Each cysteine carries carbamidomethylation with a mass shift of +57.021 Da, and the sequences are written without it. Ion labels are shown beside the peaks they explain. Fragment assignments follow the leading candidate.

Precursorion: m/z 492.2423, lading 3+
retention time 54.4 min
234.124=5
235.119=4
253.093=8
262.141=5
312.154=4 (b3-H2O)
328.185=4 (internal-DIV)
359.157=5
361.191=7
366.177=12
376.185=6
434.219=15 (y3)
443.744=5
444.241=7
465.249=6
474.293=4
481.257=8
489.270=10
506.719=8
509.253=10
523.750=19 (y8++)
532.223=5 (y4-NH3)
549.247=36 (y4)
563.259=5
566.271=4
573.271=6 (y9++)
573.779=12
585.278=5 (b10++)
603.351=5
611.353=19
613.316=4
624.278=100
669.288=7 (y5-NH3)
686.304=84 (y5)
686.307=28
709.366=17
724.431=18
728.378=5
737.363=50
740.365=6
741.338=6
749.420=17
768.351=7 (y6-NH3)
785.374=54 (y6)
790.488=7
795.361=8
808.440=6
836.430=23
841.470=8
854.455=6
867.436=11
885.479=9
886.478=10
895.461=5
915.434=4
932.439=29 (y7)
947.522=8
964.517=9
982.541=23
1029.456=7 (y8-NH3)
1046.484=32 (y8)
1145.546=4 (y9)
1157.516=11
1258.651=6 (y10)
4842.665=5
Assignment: TDIVNFVHDQMR [confident, 99%]
Modifications: none
Formula: C63H99N19O20S
Monoisotopic mass: 1473.7034 Da
Precursor error: +1.1 ppm
Share of listed intensity explained: 37%
Backbone bonds with an ion: 9 of 11
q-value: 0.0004
Stretches of unproven order: T1-D2, M11-R12

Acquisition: Origin (species): Adineta vaga. Recorded for this sample: material: whole animal soluble protein extract. The protein sample was treated with trypsin for digestion. Acquisition was done on timsTOF Pro.